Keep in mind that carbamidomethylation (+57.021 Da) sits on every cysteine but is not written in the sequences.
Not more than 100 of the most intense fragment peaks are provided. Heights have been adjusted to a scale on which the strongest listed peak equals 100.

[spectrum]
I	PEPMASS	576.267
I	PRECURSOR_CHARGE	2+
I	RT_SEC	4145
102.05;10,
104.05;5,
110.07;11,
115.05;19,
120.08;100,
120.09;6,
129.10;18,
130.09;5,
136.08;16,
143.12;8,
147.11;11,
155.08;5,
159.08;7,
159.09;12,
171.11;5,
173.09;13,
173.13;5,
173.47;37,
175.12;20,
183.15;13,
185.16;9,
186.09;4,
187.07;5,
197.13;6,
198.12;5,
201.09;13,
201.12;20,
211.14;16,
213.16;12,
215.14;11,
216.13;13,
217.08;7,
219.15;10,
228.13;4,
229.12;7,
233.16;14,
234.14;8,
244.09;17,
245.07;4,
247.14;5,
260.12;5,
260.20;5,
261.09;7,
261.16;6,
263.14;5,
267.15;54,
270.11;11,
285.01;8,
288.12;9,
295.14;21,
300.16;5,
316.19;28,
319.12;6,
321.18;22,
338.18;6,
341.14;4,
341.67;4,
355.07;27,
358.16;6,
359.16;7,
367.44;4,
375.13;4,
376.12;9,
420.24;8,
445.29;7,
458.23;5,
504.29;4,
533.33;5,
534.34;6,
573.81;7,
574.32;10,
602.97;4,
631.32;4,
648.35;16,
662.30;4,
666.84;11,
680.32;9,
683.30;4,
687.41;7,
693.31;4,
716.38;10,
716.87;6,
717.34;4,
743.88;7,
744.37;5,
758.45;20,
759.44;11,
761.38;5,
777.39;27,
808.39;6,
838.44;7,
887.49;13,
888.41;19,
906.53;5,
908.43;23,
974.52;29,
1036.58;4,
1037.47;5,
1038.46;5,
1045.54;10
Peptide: [Carbamyl]-AEMEDLVSSK
Assignment confidence: highly likely
Modifications: carbamylation on the N-terminus
Formula: C46H78N12O20S
Matched intensity: 20%
Observed mass: 1150.519 Da
Ions assigned: 777.39 (y7) | 908.43 (y8) | 321.18 (y3) | 115.05 (b1) | 129.10 (y1-18) | 244.09 (b2) | 648.35 (y6) | 216.13 (y2-18) | 147.11 (y1) | 102.05 (imm(E)) | 234.14 (y2) | 420.24 (y4) | 1038.46 (y9 iso1) | 104.05 (imm(M)) | 130.09 (y1-17) | 533.33 (y5) | 1037.47 (y9) | 375.13 (b3) | 631.32 (y6-17)

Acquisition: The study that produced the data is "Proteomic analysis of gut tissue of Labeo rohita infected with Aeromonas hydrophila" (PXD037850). The origin of the sample is Labeo rohita. Recorded for this sample: material: intestine tissue; treatment: vehicle (PBS injection); time: 48 hours post infection. Digested with trypsin. Peptides were fragmented with HCD and the spectra were recorded on Orbitrap Fusion.